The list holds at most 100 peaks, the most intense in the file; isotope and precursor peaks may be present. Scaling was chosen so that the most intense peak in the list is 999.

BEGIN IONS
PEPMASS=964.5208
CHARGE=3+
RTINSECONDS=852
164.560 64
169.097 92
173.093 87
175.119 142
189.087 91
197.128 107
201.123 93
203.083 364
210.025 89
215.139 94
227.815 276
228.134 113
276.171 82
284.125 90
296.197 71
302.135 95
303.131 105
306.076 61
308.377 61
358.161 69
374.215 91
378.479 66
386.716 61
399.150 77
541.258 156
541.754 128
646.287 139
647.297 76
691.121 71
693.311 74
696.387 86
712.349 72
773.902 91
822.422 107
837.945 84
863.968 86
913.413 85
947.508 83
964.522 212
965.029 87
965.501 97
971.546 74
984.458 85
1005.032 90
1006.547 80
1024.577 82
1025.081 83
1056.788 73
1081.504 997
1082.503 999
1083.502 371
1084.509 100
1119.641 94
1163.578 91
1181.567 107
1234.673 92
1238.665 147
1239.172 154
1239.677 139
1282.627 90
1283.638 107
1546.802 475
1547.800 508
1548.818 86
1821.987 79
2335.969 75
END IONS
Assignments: 175.119 [y1 +R] | 822.422 [y6] | 1006.547 [y8 +AI] | 1119.641 [y9 +L] | 1234.673 [y10 +D] | 1546.802 [y13 +PNT] | 773.902 [y13++] | 837.945 [y14++ +K] | 1821.987 [y15 +F] | 1024.577 [y17++ +II] | 1238.665 [y21++] | 189.087 [b2 +TS] | 303.131 [b3 +N] | 964.522 [parent+++] | 358.161 [internal DIE] | 541.258 [internal PNTDL] | 1025.081 [y17++ iso1] | 1239.172 [y21++ iso1] | 1239.677 [y21++ iso2] | 1547.800 [y13 iso1]
First choice: TSNIADIEIIFKPNTDLAIWNYIAR
Conf.: very strong
Molecular formula: C133H207N33O39 | Monoisotopic mass: 2890.5229 Da | Share of listed intensity explained: 31% | Bonds covered: 12 of 24 | Protein: Periplasmic nitrate reductase (napA, Q9PPD9) | Location: 247-271

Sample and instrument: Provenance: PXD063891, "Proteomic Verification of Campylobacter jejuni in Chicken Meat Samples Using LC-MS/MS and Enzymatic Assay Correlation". Taxon: Campylobacter jejuni. Bacterial colonies isolated from retail chicken meat, screened with a chromogenic hippuricase assay for Campylobacter jejuni, were analysed by shotgun proteomics to verify species identity. Isolates with both positive and negative enzymatic results were included. Recorded for this sample: material: bacterial colonies isolated from retail chicken meat; medium: selective agar, microaerobic, 37 °C; extract: whole-cell lysate, in-gel trypsin digest. Protein digestion was performed with trypsin. The mass spectrometer used for acquisition was Orbitrap Exploris 240.